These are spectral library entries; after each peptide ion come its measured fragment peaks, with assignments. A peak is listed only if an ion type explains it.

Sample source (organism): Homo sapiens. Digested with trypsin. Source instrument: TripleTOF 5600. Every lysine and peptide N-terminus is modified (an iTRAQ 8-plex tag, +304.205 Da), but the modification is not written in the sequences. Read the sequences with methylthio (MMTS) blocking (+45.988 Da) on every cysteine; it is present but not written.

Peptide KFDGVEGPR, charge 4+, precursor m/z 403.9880
```
175.12  51 (y1)
255.15  31 (y2-NH3)
329.20  51 (y3)
369.26  100 (b1 2+)
458.24  79 (y4)
614.33  21 (y6)
```
Est. probability: 0.99

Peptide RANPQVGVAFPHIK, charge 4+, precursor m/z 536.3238
```
110.07  64 (immonium H)
305.21  27 (intact tag)
436.26  55 (b5 2+)
451.32  100 (y1)
485.79  27 (b6 2+)
514.30  74 (b7 2+)
563.83  28 (b8 2+)
629.37  27 (b3-NH3)
701.45  28 (y3)
871.51  27 (b5)
1071.64  35 (precursor 2+)
1197.70  69 (b9)
```
Est. probability: 0.99

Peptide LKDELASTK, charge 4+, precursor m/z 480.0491
```
305.21  73 (intact tag)
418.30  43 (b1)
425.80  26 (b2 2+)
451.32  90 (y1)
552.36  28 (y2)
639.40  36 (y3)
710.43  14 (y4)
965.62  60 (b3)
1066.66  15 (a4)
1094.67  100 (b4)
1207.74  41 (b5)
1278.78  19 (b6)
```
Est. probability: 0.99